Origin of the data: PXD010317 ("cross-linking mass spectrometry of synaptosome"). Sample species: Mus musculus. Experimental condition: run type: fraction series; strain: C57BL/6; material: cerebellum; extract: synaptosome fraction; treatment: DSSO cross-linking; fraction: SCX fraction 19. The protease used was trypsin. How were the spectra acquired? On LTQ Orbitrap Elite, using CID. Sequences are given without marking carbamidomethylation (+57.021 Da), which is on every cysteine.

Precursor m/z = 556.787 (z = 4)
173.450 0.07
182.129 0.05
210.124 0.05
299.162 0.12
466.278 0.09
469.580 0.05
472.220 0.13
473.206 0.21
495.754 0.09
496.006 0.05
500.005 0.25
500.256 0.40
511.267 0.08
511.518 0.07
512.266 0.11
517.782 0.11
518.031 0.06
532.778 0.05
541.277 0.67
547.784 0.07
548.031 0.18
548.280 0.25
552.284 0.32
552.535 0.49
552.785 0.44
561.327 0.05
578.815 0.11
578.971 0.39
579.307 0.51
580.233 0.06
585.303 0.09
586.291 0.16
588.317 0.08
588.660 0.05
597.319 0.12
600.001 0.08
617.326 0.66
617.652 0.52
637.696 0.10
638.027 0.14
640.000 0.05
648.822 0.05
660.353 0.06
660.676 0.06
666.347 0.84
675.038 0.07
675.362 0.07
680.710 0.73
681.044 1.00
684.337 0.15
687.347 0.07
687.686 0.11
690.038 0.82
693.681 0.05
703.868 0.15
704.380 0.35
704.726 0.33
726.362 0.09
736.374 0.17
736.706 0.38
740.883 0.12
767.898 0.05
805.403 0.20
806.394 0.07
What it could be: {"QVFDLSQGGPREALEMYRK": "99%"}
Modified residues: none
Intensity explained: 41%
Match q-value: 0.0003
Species: Mus musculus
Observed mass: 2223.119 Da
Ions assigned:
b2-H2O+	210.12
y4++	299.16
y3+	466.28
y12+++	469.58
b4-H2O+	472.22
b4-NH3+	473.21
y17++++	500.01
y17++++ isotope	500.26
y8-H2O++	511.27
y13+++	512.27
y14+++	541.28
precursor-H2O++++	552.28
precursor-NH3++++	552.54
precursor-NH3++++ isotope	552.79
y15+++	578.97
y4-H2O+	579.31
b5-H2O+	585.30
b5-NH3+	586.29
y4+	597.32
b12-H2O++	648.82
y11++	675.36
b13-H2O++	684.34
y12++	703.87
y5+	726.36
b14-H2O++	740.88
y13++	767.90
b15-H2O++	805.40